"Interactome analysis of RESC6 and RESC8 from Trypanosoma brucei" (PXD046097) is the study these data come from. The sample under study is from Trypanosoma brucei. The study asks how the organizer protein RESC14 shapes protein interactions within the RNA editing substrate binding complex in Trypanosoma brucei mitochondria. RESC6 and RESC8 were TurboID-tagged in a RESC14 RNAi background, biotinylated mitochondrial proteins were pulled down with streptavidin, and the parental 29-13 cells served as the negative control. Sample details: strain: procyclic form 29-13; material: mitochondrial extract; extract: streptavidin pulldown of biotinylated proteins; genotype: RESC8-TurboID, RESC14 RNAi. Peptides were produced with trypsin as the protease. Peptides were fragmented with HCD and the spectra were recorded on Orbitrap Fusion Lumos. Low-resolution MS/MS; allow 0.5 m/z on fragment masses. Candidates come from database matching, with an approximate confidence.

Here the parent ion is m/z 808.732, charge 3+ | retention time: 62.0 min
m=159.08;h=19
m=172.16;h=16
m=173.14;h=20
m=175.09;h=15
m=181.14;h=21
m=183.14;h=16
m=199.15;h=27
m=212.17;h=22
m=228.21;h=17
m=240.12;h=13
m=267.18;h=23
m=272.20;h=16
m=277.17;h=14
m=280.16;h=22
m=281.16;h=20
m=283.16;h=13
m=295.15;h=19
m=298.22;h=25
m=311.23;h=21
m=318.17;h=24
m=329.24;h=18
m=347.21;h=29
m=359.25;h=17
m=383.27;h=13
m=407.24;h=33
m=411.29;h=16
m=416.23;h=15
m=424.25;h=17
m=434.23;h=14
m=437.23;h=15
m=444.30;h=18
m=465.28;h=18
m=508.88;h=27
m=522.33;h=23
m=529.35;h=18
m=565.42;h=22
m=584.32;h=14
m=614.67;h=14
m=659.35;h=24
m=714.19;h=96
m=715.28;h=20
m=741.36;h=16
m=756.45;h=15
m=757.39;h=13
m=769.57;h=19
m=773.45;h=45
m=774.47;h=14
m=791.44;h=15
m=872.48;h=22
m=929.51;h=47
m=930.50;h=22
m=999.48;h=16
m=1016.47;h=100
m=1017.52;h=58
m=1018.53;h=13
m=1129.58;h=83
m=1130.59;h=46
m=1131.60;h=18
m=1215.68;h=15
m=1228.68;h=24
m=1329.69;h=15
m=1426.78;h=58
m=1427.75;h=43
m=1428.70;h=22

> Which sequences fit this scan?
1. LSGPGYFFEPTVLSGVNHDTMR (prob. 99%)

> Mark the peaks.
[(173.14, "a2"), (175.09, "y1"), (183.14, "b2-H2O"), (240.12, "b3-H2O"), (407.24, "y3"), (444.30, "y12+++"), (465.28, "y8++"), (508.88, "y9++"), (522.33, "y4"), (565.42, "y10++"), (659.35, "y5"), (714.19, "y13++"), (769.57, "y14-H2O++"), (773.45, "y6"), (774.47, "y6 13C"), (872.48, "y7"), (929.51, "y8"), (930.50, "y8 13C"), (999.48, "y9-NH3"), (1016.47, "y9"), (1017.52, "y9 13C"), (1129.58, "y10"), (1130.59, "y10 13C"), (1228.68, "y11"), (1329.69, "y12"), (1426.78, "y13"), (1427.75, "y13 13C")]

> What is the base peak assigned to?
m/z 1016.47 corresponds to y9, i.e. the last 9 residues (SGVNHDTMR), charge 1+.